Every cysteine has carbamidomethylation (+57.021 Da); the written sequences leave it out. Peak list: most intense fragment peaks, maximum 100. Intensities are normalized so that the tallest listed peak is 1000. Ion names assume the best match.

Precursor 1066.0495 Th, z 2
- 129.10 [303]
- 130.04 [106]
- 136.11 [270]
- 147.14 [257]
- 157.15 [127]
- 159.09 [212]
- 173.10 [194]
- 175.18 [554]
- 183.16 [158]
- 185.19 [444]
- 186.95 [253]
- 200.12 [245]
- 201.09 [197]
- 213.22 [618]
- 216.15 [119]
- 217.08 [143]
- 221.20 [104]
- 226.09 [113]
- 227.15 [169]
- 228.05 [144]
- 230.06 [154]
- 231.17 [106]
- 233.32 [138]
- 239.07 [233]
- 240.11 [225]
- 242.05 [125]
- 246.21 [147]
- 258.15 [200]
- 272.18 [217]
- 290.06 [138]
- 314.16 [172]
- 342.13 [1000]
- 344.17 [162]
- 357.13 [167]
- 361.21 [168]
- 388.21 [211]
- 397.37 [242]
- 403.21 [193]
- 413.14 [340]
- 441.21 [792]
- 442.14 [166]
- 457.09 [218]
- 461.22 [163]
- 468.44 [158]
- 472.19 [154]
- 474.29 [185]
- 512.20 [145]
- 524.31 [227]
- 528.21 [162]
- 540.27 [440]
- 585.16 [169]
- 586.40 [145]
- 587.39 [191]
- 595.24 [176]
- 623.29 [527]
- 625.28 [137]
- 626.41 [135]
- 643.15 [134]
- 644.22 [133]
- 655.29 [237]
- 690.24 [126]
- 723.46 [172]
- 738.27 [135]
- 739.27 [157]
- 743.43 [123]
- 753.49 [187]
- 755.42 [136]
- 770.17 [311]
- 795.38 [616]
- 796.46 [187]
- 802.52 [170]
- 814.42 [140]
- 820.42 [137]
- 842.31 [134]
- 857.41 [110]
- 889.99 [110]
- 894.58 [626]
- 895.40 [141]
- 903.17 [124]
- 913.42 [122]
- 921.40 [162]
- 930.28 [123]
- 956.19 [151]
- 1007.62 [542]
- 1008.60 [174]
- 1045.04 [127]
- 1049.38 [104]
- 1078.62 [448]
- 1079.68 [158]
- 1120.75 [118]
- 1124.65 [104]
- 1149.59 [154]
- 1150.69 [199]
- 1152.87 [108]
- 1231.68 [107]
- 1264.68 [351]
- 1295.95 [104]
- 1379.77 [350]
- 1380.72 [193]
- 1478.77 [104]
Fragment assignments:
136.11 → immonium Y
157.15 → y1-18
175.18 → y1
185.19 → a2
213.22 → b2
397.37 → a4
524.31 → y4
540.27 → y10^2+
623.29 → y5
738.27 → y6
795.38 → y7
796.46 → y7 iso1
894.58 → y8
895.40 → y8 iso1
1007.62 → y9
1008.60 → y9 iso1
1078.62 → y10
1079.68 → y10 iso1
1124.65 → b11
1149.59 → y11
1264.68 → y12
1379.77 → y13
1380.72 → y13 iso1
1478.77 → y14
Possible sequences: {"VIPDEVVDDAAIVGDVSYVR": 0.99}
Error: -0.0 ppm
Bond coverage: 13 of 19
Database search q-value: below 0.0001
Protein match: FMN-dependent monooxygenase (MSMEG_5920, A0R4Q8)
Protein positions: 293-312
Organism: Mycolicibacterium smegmatis

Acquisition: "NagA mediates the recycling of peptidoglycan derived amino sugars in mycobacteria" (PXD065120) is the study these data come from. The sample originates from Mycolicibacterium smegmatis. The digestion used trypsin. The spectra were recorded on Orbitrap Fusion. Fragments were measured at unit resolution, so match them within 0.5 m/z.